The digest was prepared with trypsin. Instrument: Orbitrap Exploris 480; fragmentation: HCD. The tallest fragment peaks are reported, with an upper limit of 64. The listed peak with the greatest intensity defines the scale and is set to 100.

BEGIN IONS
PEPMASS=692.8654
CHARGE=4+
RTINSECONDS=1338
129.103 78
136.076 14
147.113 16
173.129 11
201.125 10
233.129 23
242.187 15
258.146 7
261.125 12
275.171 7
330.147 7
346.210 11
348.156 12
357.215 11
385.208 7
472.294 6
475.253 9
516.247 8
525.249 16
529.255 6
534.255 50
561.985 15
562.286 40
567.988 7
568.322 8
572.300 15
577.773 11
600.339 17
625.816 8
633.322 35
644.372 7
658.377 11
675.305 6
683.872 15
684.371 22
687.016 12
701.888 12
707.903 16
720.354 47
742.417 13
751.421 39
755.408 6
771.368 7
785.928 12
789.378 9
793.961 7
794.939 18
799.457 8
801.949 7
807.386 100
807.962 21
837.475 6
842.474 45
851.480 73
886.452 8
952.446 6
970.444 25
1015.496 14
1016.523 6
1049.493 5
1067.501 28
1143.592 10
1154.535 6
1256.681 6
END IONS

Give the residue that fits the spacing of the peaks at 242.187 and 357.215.
Gap: 115.028 | Match: aspartate (D) | Residue mass: 115.027

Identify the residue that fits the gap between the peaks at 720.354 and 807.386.
Peak-to-peak difference 87.032; matches serine (S), residue mass 87.032.

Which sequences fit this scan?
IKDIMTKKDEIVSISPYSSASEAQK
Conf.: near certain
Alternative assignments: nothing close

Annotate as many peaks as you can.
147.113,y1
275.171,y2
346.210,y3
475.253,y4
562.286,y5
633.322,y6
720.354,y7
807.386,y8
970.444,y9
1067.501,y10
534.255,y10 2+
1154.535,y11
577.773,y11 2+
242.187,b2
357.215,b3
707.903,b12 2+
751.421,b13 2+
807.962,b14 2+
851.480,b15 2+
567.988,b15 3+
600.339,b16 3+
129.103,y1-H2O
258.146,y2-NH3
789.378,y8-H2O
952.446,y9-H2O
1049.493,y10-H2O
525.249,y10-H2O 2+
684.371,b6-H2O
742.417,b13-H2O 2+
799.457,b14-NH3 2+
842.474,b15-H2O 2+
173.129,int SI-CO
201.125,int SI
233.129,int PY-CO
261.125,int PY
330.147,int SPY-H2O
348.156,int SPY
385.208,int SISP
136.076,immonium Y
568.322,b15 3+ isotope

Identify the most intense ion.
The signal at m/z 807.386 corresponds to y8, namely the last 8 residues (SSASEAQK), charge 1+.